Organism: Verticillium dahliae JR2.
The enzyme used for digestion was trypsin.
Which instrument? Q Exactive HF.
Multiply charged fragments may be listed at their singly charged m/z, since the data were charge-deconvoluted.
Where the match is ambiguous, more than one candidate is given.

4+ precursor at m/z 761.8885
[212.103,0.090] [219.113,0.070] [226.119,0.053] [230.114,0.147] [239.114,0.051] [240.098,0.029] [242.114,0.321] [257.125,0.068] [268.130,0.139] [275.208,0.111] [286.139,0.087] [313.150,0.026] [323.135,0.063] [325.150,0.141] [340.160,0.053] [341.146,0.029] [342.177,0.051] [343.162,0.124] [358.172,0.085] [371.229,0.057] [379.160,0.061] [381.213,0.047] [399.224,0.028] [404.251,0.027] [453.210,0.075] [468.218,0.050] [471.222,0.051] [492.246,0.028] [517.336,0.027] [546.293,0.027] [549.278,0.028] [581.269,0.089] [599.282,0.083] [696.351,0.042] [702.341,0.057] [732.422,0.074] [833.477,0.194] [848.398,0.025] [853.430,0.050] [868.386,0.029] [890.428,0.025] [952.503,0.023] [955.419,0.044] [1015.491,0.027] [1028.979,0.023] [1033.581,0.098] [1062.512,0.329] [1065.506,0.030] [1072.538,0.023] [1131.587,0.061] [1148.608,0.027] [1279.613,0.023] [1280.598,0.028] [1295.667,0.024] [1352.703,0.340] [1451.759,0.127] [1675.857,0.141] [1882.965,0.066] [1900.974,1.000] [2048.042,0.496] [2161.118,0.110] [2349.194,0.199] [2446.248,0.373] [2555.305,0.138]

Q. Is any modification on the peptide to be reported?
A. The answer is yes: acetylation on the N-terminus.

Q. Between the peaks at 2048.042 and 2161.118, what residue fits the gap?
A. The distance between the peaks is 113.076, which fits the residue mass of leucine or isoleucine (L/I), 113.084.

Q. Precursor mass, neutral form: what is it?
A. 3043.525 Da, obtained as 4 × (m/z − 1.00728).

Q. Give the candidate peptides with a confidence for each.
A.
1) [Acetyl]-AQTQQPSTIFPQSHVGFDSITSQIEKK, 99%

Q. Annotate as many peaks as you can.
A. 212.103 = int. QT-H2O, 226.119 = int. QP, 230.114 = int. QT, 242.114 = b2, 257.125 = int. QQ, 268.130 = int. PST-H2O, 275.208 = y2, 286.139 = int. PST, 313.150 = int. QPS, 325.150 = b3-H2O, 340.160 = int. QTQ-H2O, 343.162 = b3, 358.172 = int. QTQ, 371.229 = int. IEK, 399.224 = int. PSTI, 404.251 = y3, 453.210 = b4-H2O, 471.222 = b4, 517.336 = y4, 546.293 = int. PSTIF, 549.278 = int. PQSHV, 581.269 = b5-H2O, 599.282 = b5, 732.422 = y6, 833.477 = y7, 1033.581 = y9, 1072.538 = y19-NH3++, 1131.587 = y20++, 1148.608 = y10, 1295.667 = y11, 1352.703 = y12, 1451.759 = y13, 1675.857 = y15, 1882.965 = y17-H2O, 1900.974 = y17, 2048.042 = y18, 2161.118 = y19, 2349.194 = y21, 2446.248 = y22

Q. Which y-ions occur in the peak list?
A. y2, y3, y4, y6, y7, y9, y10, y11, y12, y13, y15, y17, y18, y19, y20, y21 and y22.

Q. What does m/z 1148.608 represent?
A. m/z 1148.608 is y10: the last 10 residues (DSITSQIEKK), charge 1+.